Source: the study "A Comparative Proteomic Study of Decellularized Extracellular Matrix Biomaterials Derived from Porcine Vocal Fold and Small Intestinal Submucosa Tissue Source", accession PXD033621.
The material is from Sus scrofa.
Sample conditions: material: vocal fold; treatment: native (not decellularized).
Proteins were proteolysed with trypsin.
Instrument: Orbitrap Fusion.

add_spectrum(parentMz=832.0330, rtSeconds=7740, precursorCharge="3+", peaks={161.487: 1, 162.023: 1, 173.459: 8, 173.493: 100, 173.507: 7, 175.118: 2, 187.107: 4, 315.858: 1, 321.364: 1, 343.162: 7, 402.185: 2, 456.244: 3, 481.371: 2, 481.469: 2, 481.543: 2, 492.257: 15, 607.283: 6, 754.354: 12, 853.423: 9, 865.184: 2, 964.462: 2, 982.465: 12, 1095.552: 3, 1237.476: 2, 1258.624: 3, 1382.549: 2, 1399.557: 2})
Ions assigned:
175.118 y1
187.107 a2
343.162 b3
456.244 b4
492.257 y4
607.283 y5
754.354 y6
853.423 y7
964.462 y8-H2O
982.465 y8
1095.552 y9
1258.624 y10
1399.557 b12
Possible identities:
1. DVQLEGGC(cm)NFDYIEVFDGPYR [0.99]
Modified residues: carboxymethylation on C8
Elemental formula: C111H156N26O38S
Calculated mass: 2493.0795 Da
Mass error: -0.9 ppm
Bonds covered: 10 of 20
Neutral mass: 2493.077 Da